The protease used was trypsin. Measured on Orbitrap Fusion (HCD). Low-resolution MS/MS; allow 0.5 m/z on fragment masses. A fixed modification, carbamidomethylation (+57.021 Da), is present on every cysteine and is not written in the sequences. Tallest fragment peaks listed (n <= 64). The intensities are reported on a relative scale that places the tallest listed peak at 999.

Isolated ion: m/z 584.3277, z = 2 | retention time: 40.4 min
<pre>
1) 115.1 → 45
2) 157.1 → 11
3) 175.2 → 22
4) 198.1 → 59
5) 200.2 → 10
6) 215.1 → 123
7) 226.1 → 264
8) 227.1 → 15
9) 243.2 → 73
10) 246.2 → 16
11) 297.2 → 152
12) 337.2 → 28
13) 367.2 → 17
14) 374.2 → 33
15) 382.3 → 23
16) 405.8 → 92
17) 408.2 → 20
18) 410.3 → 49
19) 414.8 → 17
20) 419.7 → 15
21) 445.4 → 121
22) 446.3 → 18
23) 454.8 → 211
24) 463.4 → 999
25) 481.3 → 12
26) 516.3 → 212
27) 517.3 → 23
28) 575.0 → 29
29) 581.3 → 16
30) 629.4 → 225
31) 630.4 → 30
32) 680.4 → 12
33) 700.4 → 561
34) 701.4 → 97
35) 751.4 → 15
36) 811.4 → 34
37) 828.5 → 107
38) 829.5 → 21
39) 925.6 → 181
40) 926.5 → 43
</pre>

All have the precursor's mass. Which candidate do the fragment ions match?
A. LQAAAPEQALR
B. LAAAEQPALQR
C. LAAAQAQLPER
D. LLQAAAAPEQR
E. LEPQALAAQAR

E - LEPQALAAQAR.

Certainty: near certain, 99%
Interpreted peaks:
mz,ion
175.2,y1
215.1,a2
226.1,b2-NH3
243.2,b2
246.2,y2
374.2,y3
445.4,y4
446.3,y4 iso1
463.4,y9²⁺
516.3,y5
517.3,y5 iso1
629.4,y6
630.4,y6 iso1
700.4,y7
701.4,y7 iso1
811.4,y8-NH3
828.5,y8
829.5,y8 iso1
925.6,y9
926.5,y9 iso1